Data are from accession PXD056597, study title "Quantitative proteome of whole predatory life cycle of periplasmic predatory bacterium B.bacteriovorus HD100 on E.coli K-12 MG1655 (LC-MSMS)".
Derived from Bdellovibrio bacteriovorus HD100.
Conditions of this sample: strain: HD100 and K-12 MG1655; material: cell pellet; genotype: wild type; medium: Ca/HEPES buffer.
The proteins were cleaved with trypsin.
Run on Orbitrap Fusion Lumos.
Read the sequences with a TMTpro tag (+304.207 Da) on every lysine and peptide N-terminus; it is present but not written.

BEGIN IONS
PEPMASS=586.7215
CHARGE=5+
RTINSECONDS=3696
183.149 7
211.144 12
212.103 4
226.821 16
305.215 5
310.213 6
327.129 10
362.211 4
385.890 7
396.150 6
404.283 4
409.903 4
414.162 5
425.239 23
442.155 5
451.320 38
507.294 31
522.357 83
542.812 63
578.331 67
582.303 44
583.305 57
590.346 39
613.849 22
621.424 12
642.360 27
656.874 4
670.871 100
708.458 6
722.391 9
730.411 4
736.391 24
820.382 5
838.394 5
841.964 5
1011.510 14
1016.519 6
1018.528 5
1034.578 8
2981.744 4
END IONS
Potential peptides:
  RGAAPAAGGAAAGGMPLVDPNDSVAK: strong, 90%
Modified residues: only the fixed ones
Molecular formula: C113[13C]14H211N33[15N]4O39S
Mass error: -0.9 ppm
Backbone bonds with an ion: 12 of 25
Organism: Bdellovibrio bacteriovorus
Precursor neutral mass: 2928.571 Da
Residues the ladder does not order: R1-G9, P16-D19, P20-D22
Peak labels:
- 670.87: b14^2
- 522.36: y2
- 578.33: b11^2
- 542.81: b10^2
- 451.32: y1
- 507.29: b9^2
- 642.36: b13^2
- 736.39: b15^2
- 425.24: internal PLVD
- 613.85: b12^2
- 211.14: internal PL
- 621.42: y3
- 327.13: internal DPN
- 1034.58: y7
- 183.15: internal PL-CO
- 708.46: y4
- 310.21: internal PLV
- 414.16: internal PNDS
- 442.16: internal DPND
- 305.22: cleaved tag
- 212.10: internal PN